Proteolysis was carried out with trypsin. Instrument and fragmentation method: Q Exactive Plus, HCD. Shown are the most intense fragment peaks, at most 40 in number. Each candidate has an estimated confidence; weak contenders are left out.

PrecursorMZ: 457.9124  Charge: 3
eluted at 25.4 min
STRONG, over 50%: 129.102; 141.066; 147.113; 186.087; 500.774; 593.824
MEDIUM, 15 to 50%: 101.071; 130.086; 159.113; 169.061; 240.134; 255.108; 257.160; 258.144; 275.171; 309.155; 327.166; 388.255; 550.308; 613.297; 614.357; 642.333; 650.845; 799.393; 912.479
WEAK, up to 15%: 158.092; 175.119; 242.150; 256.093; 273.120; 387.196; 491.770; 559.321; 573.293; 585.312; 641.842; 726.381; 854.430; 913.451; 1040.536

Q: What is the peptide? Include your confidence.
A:
#1 ANSVTREPEIQK 99%

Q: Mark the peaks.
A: 593.824 (y10 2+), 500.774 (y8 2+), 129.102 (y1-H2O), 147.113 (y1), 186.087 (b2), 169.061 (b2-NH3), 550.308 (y9 2+), 258.144 (y2-NH3), 642.333 (y11-NH3 2+), 130.086 (y1-NH3), 650.845 (y11 2+), 101.071 (immonium Q), 275.171 (y2), 257.160 (y2-H2O), 388.255 (y3), 255.108 (b3-H2O), 158.092 (a2), 585.312 (y10-NH3 2+), 641.842 (y11-H2O 2+), 491.770 (y8-H2O 2+), 242.150 (internal IQ), 387.196 (internal TRE), 273.120 (b3), 256.093 (b3-NH3)

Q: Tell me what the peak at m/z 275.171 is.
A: m/z 275.171 is due to y2, that is, the last 2 residues (QK), charge 1+.

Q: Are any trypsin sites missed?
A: n = 1; after R6.

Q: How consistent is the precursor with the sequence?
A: Calculation gives m/z 457.9124, hence an error of 0.0 ppm.

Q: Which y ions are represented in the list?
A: y1, y2, y3, y8, y9, y10 and y11.